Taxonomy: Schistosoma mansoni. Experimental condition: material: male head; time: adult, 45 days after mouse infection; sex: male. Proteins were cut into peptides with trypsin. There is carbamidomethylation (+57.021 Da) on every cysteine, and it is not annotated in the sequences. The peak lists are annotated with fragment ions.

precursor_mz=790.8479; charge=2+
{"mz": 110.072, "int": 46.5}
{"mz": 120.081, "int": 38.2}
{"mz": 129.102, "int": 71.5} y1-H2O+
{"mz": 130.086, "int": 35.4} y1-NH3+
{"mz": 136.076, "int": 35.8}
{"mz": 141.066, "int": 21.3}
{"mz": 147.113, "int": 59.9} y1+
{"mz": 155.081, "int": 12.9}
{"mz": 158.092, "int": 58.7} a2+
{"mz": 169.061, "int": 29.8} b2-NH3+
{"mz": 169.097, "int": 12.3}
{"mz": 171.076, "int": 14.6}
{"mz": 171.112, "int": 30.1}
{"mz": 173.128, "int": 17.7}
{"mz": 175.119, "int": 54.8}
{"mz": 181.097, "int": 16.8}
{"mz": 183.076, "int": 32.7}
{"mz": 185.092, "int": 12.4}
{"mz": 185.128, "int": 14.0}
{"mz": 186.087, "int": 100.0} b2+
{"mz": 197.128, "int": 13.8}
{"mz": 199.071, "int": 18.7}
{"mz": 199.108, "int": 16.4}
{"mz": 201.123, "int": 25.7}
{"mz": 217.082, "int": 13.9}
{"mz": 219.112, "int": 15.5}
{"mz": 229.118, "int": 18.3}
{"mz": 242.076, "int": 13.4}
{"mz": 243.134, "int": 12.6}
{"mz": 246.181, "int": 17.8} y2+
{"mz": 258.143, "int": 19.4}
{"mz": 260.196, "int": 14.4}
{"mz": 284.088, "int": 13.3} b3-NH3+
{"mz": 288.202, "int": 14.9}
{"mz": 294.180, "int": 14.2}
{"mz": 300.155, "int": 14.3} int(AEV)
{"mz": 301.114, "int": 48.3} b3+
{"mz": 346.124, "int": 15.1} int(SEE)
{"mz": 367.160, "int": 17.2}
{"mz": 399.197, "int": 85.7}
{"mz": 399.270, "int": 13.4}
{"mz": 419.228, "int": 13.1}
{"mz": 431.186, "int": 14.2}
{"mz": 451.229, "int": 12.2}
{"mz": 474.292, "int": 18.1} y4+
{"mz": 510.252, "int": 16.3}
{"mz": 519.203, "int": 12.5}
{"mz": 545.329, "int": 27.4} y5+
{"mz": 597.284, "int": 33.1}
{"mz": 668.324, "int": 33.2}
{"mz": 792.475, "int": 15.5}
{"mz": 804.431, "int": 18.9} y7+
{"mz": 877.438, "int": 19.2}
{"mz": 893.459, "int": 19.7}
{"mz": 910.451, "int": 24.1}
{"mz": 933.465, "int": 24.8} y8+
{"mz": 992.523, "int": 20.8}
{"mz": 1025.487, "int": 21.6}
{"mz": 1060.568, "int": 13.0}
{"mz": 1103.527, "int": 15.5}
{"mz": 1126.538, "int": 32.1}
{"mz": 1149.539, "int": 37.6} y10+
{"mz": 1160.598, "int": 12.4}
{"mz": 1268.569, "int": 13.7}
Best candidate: NADMSEEMQAEVVK
Posterior probability: 99%
Molecular formula: C63H105N17O26S2 | Measured neutral mass: 1579.681 Da | Residues whose order the peaks leave open: N1-A2, S5-E6, M8-Q9, E11-V12